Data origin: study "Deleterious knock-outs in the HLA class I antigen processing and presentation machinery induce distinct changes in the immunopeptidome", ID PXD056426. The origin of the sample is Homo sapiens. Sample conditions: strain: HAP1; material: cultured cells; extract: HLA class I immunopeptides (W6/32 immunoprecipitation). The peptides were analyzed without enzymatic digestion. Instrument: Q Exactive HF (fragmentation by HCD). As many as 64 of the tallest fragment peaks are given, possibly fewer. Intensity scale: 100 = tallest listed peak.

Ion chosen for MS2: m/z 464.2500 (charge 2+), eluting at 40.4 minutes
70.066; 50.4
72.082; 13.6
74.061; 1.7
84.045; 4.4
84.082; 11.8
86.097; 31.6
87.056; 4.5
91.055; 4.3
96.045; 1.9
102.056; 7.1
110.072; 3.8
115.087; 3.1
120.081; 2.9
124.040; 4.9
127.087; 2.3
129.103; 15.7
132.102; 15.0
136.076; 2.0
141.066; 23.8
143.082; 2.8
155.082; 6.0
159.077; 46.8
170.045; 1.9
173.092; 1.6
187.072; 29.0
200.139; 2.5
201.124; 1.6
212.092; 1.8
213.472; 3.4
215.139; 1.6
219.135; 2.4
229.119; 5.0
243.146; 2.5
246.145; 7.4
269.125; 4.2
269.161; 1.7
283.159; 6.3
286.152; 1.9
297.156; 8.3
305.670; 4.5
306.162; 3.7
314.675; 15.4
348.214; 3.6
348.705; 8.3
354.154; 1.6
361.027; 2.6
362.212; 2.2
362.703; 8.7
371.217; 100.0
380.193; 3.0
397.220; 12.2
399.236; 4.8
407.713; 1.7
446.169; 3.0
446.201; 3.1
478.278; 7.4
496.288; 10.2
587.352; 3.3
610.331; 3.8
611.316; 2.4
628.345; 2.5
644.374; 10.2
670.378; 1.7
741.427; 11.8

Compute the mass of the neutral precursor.
(m/z − 1.00728) × 2 = 926.485 Da.

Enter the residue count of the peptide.
Number of residues: 9.

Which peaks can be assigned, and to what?
132.102 is y1, 246.145 is y2, 587.352 is y5, 644.374 is y6, 741.427 is y7, 371.217 is y7++, 187.072 is b2, 229.119 is y2-NH3, 362.703 is y7-NH3++, 159.077 is a2, 127.087 is internal-PG-CO, 155.082 is internal-PG, 243.146 is internal-NK, 269.125 is internal-PGN, 397.220 is internal-PGNK, 399.236 is internal-GNKV, 496.288 is internal-PGNKV, 610.331 is internal-PGNKVN, 70.066 is immonium P, 72.082 is immonium V, 84.045 is immonium E-H2O, 84.082 is immonium K-NH3, 86.097 is immonium L/I, 87.056 is immonium N, 102.056 is immonium E

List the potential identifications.
GEPGNKVNL - near certain

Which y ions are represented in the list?
y1, y2, y5, y6 and y7.

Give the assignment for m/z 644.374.
That's y6 at m/z 644.374, in other words the last 6 residues (GNKVNL), charge 1+.